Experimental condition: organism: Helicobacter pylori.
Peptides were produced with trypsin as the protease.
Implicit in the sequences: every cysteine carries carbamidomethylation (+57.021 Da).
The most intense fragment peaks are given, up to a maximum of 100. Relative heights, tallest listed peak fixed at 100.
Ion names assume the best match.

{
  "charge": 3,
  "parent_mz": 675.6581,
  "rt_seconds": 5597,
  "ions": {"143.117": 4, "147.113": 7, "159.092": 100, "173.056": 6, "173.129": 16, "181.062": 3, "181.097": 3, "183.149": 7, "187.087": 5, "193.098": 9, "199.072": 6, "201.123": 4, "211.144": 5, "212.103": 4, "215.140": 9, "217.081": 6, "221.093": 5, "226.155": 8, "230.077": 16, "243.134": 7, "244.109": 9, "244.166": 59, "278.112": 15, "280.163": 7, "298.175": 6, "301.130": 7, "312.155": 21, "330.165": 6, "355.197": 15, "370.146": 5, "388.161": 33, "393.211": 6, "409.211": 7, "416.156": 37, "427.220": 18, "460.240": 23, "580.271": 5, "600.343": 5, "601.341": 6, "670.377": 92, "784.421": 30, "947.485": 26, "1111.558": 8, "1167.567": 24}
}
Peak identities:
m/z 147.113: y1 +K
m/z 244.166: y2 +P
m/z 460.240: y4 +SE
m/z 670.377: y6 +PL
m/z 784.421: y7 +N
m/z 947.485: y8 +Y
m/z 1167.567: y10 +GY
m/z 173.056: b2 +DG
m/z 230.077: b3 +G
m/z 416.156: b4 +W
m/z 226.155: y2-H2O
m/z 355.197: y3-H2O
m/z 388.161: a4
m/z 173.129: int SI-CO
m/z 183.149: int PL-CO
m/z 193.098: int GY-CO
m/z 199.072: int ES-H2O
m/z 201.123: int SI
m/z 211.144: int PL
m/z 212.103: int NP
m/z 215.140: int IE-CO
m/z 217.081: int ES
m/z 221.093: int GY
m/z 243.134: int IE
m/z 244.109: int GW
m/z 278.112: int YN
m/z 280.163: int PLS-H2O
m/z 298.175: int PLS
m/z 301.130: int GGW
m/z 312.155: int IES-H2O
m/z 330.165: int IES
m/z 427.220: int PLSE
m/z 159.092: imm W
Putative IDs: {"DGGWIESIGYYNPLSEPK": "secure"}
Formula: C93H133N21O30
Monoisotopic mass: 2023.9527 Da
Error: -0.1 ppm
Matched intensity: 92%
Protein match: Small ribosomal subunit protein bS16 (rpsP, P56023)
Location: 29-46
Taxon: Helicobacter pylori